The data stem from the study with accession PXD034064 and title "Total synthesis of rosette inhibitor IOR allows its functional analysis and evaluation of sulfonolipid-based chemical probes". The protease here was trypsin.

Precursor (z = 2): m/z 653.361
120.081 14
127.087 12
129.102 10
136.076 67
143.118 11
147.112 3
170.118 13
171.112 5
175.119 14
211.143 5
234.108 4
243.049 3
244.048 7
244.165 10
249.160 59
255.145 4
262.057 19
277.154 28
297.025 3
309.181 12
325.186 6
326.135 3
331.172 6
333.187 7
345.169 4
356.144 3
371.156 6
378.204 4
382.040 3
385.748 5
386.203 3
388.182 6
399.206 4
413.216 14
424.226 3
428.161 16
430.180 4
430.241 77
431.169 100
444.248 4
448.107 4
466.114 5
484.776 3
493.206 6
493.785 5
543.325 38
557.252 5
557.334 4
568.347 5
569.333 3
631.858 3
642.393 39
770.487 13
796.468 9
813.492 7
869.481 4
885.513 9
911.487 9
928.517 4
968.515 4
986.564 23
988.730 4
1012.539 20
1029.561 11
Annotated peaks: 136.076 = Y immonium, 175.119 = y1, 211.143 = int(IP), 249.160 = a2, 277.154 = b2, 333.187 = y3, 378.204 = b3, 386.203 = int(DK[+43.0058]V), 388.182 = int(TDK[+43.0058]), 413.216 = y4-17, 430.241 = y4, 543.325 = y5, 642.393 = y6, 796.468 = y7-17, 813.492 = y7, 911.487 = y8-17, 928.517 = y8, 1012.539 = b9-18, 1029.561 = y9
Suggested sequence: YLTDK[+43.0058]VIPGTR
P(correct): 0.70
Alternative assignments: [+43.0058]-YLTDKVIPGTR 0.20
Positional isomers that this scan does not fully resolve.
Protein: DNA replication licensing factor MCM5 (PTSG_07071, F2UDZ1)
Protein positions: 247-257
Organism: Salpingoeca rosetta
Observed mass: 1304.707 Da